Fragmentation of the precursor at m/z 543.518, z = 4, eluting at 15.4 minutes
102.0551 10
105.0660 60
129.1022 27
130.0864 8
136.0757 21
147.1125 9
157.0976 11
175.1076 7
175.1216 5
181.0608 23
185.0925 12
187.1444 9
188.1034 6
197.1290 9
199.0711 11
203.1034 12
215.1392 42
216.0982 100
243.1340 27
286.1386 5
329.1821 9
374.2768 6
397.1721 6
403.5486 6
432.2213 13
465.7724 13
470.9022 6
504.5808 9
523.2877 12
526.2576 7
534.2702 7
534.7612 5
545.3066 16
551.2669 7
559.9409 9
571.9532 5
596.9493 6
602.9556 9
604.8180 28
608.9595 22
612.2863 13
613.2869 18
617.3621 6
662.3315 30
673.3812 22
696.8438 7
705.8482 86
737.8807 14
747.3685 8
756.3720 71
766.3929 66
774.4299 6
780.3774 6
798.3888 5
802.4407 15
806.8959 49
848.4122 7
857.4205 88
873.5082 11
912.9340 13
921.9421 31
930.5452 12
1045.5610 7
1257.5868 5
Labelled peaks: y1+ +R at 175.1216 | y3+ +QE at 432.2213 | y4+ +L at 545.3066 | y6+ +EK at 802.4407 | y7+ +K at 930.5452 | y7++ at 465.7724 | y8+ +D at 1045.5610 | y8++ at 523.2877 | y9++ +Y at 604.8180 | y9+++ at 403.5486 | y10++ +D at 662.3315 | y11++ +S at 705.8482 | y11+++ at 470.9022 | y12++ +T at 756.3720 | y12+++ at 504.5808 | y13++ +T at 806.8959 | y14++ +T at 857.4205 | y14+++ at 571.9532 | y15++ +E at 921.9421 | b2+ +SQ at 216.0982 | b3+ +I at 329.1821 | y11-H2O++ at 696.8438 | y12-H2O++ at 747.3685 | y13-NH3++ at 798.3888 | y15-H2O++ at 912.9340 | b2-NH3+ at 199.0711 | a2+ at 188.1034 | int. TT-CO at 175.1076 | int. TT-H2O at 185.0925 | int. TT at 203.1034 | int. IE-CO at 215.1392 | int. IE at 243.1340 | imm(E) at 102.0551 | imm(Y) at 136.0757
Possible sequences:
* SQIETTTSDYDKEKLQER | high
Elemental formula: C90H147N25O37
Calculated mass: 2170.0390 Da
Backbone bonds with an ion: 14 of 17
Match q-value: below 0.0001
Protein match: Chaperonin GroEL (groEL, F0RCC5)
Organism: Cellulophaga lytica
Stretches of unproven order: S1-Q2, E13-K14, Q16-E17

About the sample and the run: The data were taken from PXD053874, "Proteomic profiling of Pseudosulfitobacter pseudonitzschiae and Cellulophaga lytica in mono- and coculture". Species in the dataset: Cellulophaga lytica and Pseudosulfitobacter pseudonitzschiae. Experimental condition: material: cells from agar colonies; medium: RMAR agar (1.2% agar). Peptides were produced with trypsin as the protease. MS/MS on Orbitrap Exploris 480, fragmentation by HCD.